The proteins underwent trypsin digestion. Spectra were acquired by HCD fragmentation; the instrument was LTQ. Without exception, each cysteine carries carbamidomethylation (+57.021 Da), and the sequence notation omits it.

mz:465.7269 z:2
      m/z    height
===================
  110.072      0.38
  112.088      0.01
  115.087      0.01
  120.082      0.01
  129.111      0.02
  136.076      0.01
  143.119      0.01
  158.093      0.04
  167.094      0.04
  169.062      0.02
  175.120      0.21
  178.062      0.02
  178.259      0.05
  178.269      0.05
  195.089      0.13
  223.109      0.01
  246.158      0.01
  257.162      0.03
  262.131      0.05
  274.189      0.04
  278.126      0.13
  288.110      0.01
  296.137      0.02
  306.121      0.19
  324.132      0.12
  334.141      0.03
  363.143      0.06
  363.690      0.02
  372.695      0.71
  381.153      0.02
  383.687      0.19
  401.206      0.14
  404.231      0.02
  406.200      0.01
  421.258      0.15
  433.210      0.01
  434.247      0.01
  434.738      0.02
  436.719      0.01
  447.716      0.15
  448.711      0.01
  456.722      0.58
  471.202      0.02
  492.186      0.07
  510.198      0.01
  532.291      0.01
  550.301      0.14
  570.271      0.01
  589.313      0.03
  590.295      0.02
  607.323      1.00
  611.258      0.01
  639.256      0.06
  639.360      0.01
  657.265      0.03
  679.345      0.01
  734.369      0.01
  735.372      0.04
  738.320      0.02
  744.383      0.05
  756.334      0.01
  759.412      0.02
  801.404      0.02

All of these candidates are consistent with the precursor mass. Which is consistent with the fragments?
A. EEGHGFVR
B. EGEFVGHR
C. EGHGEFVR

C, peptide EGHGEFVR. How many b and y ions does each candidate match? 8 for A, 6 for B and 14 for C.

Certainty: 0.99
Interpreted peaks:
175.120 y1+
274.189 y2+
421.258 y3+
550.301 y4+
607.323 y5+
744.383 y6+
372.695 y6++
801.404 y7+
401.206 y7++
324.132 b3+
381.153 b4+
510.198 b5+
657.265 b6+
756.334 b7+
158.093 y1-NH3+
257.162 y2-NH3+
404.231 y3-NH3+
532.291 y4-H2O+
589.313 y5-H2O+
590.295 y5-NH3+
363.690 y6-H2O++
169.062 b2-H2O+
306.121 b3-H2O+
363.143 b4-H2O+
492.186 b5-H2O+
639.256 b6-H2O+
738.320 b7-H2O+
296.137 a3+
456.722 parent-H2O++
167.094 int. GH-CO
195.089 int. GH
334.141 int. GEF
433.210 int. GEFV
471.202 int. HGEF
110.072 imm(H)
112.088 imm(R-NH3)
120.082 imm(F)